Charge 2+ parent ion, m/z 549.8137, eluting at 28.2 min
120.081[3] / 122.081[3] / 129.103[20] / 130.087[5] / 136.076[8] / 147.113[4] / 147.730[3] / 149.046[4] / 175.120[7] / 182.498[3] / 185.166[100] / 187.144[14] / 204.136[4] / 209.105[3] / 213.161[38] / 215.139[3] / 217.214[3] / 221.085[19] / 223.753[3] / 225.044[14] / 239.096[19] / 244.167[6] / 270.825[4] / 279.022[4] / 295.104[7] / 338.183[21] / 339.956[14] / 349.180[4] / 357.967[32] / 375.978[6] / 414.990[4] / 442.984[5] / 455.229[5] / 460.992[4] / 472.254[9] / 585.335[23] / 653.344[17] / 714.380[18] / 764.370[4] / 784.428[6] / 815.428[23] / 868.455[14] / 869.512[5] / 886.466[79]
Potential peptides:
  VIATEINNPK, probability 99%
Molecular formula: C48H83N13O16
Calculated mass: 1097.6081 Da
Mass error: +4.3 ppm
Intensity explained: 59%
Bonds covered: 7 of 9
Source protein: Cadherin-6 (CDH6, P55285)
Measured neutral mass: 1097.613 Da
Residues whose order the peaks leave open: V1-I2
Peak annotations:
120.081[3] (n/a) / 122.081[3] (n/a) / 129.103[20] (y1-18) / 130.087[5] (y1-17) / 136.076[8] (n/a) / 147.113[4] (y1) / 147.730[3] (n/a) / 149.046[4] (n/a) / 175.120[7] (n/a) / 182.498[3] (n/a) / 185.166[100] (a2) / 187.144[14] (n/a) / 204.136[4] (n/a) / 209.105[3] (n/a) / 213.161[38] (b2) / 215.139[3] (n/a) / 217.214[3] (n/a) / 221.085[19] (n/a) / 223.753[3] (n/a) / 225.044[14] (n/a) / 239.096[19] (n/a) / 244.167[6] (y2) / 270.825[4] (n/a) / 279.022[4] (n/a) / 295.104[7] (n/a) / 338.183[21] (n/a) / 339.956[14] (n/a) / 349.180[4] (y6-17^2) / 357.967[32] (n/a) / 375.978[6] (n/a) / 414.990[4] (n/a) / 442.984[5] (n/a) / 455.229[5] (y4-17) / 460.992[4] (n/a) / 472.254[9] (y4) / 585.335[23] (y5) / 653.344[17] (n/a) / 714.380[18] (y6) / 764.370[4] (n/a) / 784.428[6] (n/a) / 815.428[23] (y7) / 868.455[14] (y8-18) / 869.512[5] (n/a) / 886.466[79] (y8)

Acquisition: The sample is from Homo sapiens. Ion dissociation was performed by HCD.